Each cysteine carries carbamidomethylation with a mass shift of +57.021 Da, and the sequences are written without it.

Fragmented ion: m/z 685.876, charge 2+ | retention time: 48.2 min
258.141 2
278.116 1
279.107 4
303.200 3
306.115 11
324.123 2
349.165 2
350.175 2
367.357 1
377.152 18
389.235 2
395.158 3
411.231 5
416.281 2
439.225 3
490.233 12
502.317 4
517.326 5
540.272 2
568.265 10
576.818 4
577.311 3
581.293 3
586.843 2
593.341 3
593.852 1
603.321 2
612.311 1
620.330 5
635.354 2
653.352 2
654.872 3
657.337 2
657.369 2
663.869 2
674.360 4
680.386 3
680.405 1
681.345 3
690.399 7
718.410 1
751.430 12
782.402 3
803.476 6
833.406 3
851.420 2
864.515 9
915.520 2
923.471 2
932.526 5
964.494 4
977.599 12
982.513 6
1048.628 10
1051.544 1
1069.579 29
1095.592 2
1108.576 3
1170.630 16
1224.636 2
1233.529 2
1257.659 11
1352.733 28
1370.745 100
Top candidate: LSTHELTSLLEK, very strong, 99%
Elemental formula: C60H103N15O21
Calculated monoisotopic mass: 1369.7453 Da
Matched intensity: 57%
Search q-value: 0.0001
Protein match: Myosin phosphatase Rho-interacting protein (MPRIP, Q6WCQ1)
Protein positions: 670-681
Taxon: Homo sapiens
Measured neutral mass: 1369.737 Da
Order not fixed by the main ion series: none
Fragment matches: {"258.141": "y2-H2O", "389.235": "y3", "411.231": "a4", "439.225": "b4", "502.317": "y4", "540.272": "a5", "568.265": "b5", "576.818": "y10-H2O^2", "577.311": "y10-NH3^2", "620.330": "y11-H2O^2", "653.352": "a6", "681.345": "b6", "690.399": "y6", "782.402": "b7", "803.476": "y7", "851.420": "b8-H2O", "932.526": "y8", "964.494": "b9-H2O", "982.513": "b9", "1069.579": "y9", "1095.592": "b10", "1170.630": "y10", "1224.636": "b11", "1257.659": "y11", "1370.745": "p"}

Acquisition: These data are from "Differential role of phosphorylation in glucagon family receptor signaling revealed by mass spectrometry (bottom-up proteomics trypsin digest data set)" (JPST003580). Sample: Homo sapiens. The sample: strain: FreeStyle 293-F; material: cells; treatment: GIP (1-42); dose: 1 µM; time: 10 min. Enzyme used for proteolysis: trypsin.